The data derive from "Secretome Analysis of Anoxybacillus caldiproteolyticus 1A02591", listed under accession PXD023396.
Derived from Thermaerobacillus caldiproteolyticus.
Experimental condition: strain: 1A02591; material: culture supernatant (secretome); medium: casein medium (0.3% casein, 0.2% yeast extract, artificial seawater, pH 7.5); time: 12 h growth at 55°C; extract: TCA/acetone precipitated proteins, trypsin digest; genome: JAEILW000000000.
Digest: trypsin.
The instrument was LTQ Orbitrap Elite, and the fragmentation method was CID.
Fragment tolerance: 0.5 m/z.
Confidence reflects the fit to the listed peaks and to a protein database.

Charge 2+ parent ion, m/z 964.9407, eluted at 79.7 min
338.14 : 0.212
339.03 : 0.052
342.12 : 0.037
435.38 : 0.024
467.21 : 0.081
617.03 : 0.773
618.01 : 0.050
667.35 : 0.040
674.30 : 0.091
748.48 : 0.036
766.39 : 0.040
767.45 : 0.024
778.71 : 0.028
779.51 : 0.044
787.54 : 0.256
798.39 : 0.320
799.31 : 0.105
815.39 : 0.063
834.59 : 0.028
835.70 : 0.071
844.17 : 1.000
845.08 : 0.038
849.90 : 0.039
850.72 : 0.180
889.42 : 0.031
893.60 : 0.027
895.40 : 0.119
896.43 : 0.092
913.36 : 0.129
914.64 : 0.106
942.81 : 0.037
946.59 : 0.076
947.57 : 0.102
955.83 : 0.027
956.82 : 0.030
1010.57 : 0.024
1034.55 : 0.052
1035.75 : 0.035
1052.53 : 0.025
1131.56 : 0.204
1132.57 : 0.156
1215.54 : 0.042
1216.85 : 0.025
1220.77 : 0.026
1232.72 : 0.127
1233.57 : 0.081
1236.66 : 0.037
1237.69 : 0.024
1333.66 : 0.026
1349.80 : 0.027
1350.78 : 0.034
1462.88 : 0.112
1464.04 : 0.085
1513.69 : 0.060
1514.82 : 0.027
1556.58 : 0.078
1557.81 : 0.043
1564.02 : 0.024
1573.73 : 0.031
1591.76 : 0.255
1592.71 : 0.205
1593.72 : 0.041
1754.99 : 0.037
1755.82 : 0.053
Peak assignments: 338.14 y2, 467.21 y3, 667.35 y5, 798.39 y6, 913.36 y7, 1232.72 y9, 617.03 y9++, 674.30 y10++, 787.54 y12++, 844.17 y13++, 1131.56 b9, 1333.66 b11, 1462.88 b12, 1591.76 b13, 895.40 y7-H2O, 1052.53 y8-NH3, 1215.54 y9-NH3, 1556.58 y12-NH3, 435.38 b4-H2O, 799.31 y6 isotope, 1132.57 b9 isotope, 1233.57 y9 isotope, 1464.04 b12 isotope, 1592.71 b13 isotope
Shortlist:
* IEIPEDYRDMAEEYR (prob. 0.99)
PTMs: none | Formula: C83H125N21O30S | Calculated mass: 1927.8622 Da | Explained intensity: 71% | Backbone bonds with an ion: 10 of 14 | From protein: Elongation factor G (fusA, A0A7V9ZAA2) | Protein positions: 197-211 | Taxon: Thermaerobacillus caldiproteolyticus